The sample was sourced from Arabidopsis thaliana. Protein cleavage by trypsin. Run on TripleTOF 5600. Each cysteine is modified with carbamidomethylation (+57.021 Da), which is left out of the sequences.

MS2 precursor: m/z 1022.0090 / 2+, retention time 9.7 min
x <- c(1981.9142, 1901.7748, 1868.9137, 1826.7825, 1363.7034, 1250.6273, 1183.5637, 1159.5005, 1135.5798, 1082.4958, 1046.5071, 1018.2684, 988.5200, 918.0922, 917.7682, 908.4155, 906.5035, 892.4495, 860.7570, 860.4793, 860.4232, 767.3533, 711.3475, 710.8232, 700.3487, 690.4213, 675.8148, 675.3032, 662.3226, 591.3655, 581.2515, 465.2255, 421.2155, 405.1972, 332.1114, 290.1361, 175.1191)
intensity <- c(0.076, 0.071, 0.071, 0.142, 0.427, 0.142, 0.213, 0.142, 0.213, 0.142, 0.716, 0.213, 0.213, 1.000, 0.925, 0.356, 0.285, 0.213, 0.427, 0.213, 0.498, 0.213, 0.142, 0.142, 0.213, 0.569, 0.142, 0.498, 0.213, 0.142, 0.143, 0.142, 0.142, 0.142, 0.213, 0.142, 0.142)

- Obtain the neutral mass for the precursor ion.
  2042.003 Da, obtained as 2 × (m/z − 1.00728).

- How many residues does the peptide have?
  Residue count: 18.

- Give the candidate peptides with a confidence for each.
  VCPSHVLDFQPGDAFVVR - almost certain

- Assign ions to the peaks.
  1363.70  y12+
908.42  b8+
860.48  y8+
892.45  y16++
988.52  y9+
1135.58  y10+
1183.56  b10+
581.25  b5+
175.12  y1+
591.37  y5+
1250.63  y11+
1868.91  b17+

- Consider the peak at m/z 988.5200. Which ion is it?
  The annotation at m/z 988.5200 is y9+, which stands for the last 9 residues (QPGDAFVVR), charge 1+.

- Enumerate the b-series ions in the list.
  b5, b8, b10 and b17.